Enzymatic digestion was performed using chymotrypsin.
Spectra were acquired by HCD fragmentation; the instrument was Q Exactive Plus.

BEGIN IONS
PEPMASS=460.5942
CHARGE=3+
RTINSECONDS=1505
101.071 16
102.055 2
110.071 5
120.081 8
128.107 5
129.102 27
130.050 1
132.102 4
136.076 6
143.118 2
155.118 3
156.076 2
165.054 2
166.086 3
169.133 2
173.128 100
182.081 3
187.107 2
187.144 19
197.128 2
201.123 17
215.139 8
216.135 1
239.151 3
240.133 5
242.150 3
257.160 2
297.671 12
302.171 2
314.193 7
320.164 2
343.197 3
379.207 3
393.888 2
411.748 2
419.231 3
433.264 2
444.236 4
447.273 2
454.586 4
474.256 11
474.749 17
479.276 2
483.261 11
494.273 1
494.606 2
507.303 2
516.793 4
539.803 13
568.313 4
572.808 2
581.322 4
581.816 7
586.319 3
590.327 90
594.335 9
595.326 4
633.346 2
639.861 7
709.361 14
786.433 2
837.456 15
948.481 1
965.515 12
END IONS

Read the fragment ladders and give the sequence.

With m/z 460.5942 and charge 3+, the precursor has a neutral mass of 1378.761 Da.

y series read C-terminus first; origin at water plus a proton (19.018):
y1 166.086: +147.068 = F
y3 379.207: +213.121 = maybe G + R, or N + V; order not shown
y4 507.303: +128.096 = K
y5 594.335: +87.032 = S
y6 709.361: +115.026 = D
y7 837.456: +128.095 = K
y8 965.515: +128.059 = Q
From the last y ion to the intact peptide (MH+): 414.25 = an unresolved gap

b ladder from the N-terminus, baseline proton = 1.007:
b2 201.123: +200.116 = maybe L/I + S, or T + V; order not shown
b3 302.171: +101.048 = T
b(n) 786.433: +484.262 = an unresolved gap

b 302.171 plus y 965.515 differs from the neutral mass plus two protons by 113.09 = L/I

These singly charged ions give only part of the sequence: [200.116 Da]TLQKDSK[213.121 Da]F. L is written for L/I.

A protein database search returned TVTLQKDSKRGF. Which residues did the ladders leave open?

200.116 Da is TV, whose residues add up to 200.116.
213.121 Da is RG, whose residues add up to 213.123.
Peptide mass: 1378.757 Da (calculated).

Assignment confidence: secure, 99%
Identified fragments:
173.13  a2
590.33  y10²⁺
187.14  internal TL-CO
201.12  b2
474.75  y8-NH3²⁺
101.07  immonium Q
837.46  y7
709.36  y6
539.80  y9²⁺
965.52  y8
297.67  y5²⁺
474.26  y8-H2O²⁺
483.26  y8²⁺
594.34  y5
120.08  immonium F
215.14  internal TL
639.86  y11²⁺
581.82  y10-NH3²⁺
454.59  p-H2O³⁺
581.32  y10-H2O²⁺
379.21  y3
419.23  y7²⁺
242.15  internal LQ
343.20  internal TLQ
166.09  y1
197.13  internal TL-H2O
507.30  y4
786.43  b7
393.89  y10³⁺
257.16  internal QK
302.17  b3
948.48  y8-NH3
216.14  internal SK